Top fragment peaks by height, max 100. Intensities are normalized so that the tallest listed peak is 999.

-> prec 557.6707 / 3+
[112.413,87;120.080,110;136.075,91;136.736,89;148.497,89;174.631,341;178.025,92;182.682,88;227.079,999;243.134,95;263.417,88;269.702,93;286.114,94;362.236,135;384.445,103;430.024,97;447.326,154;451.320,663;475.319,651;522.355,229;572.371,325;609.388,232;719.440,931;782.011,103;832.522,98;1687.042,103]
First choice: [+304.2071]-GIPFIETSAK[+304.2071]
Estimated confidence: about even
Runners-up: [+304.2071]-GIPFLETSAK[+304.2071] - about even
Measured neutral mass: 1669.990 Da
Identified fragments for the first candidate:
b4 719.440
y1 451.320
b2 475.319
b3 572.371
y3 609.388
y2 522.355
a2 447.326
b1 362.236
Imm-F 120.080
b5 832.522
internal IE 243.134

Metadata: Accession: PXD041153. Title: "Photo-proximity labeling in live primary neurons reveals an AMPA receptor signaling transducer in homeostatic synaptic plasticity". Sample source (organism): Rattus norvegicus. Photo-proximity labeling with antibody-conjugated flavin photocatalysts was used in live primary rat neurons to biotinylate and recover proteins near the GluA1 subunit of AMPA receptors. Enriched proteins were quantified by TMT multiplexed proteomics to find interactors, leading to a calcium sensor involved in homeostatic plasticity. Sample details: material: primary neurons. Proteolysis was carried out with trypsin. Measurements were performed with Orbitrap Exploris 480 as the instrument. Fragments with a clear isotope pattern were recalculated as singly charged ions.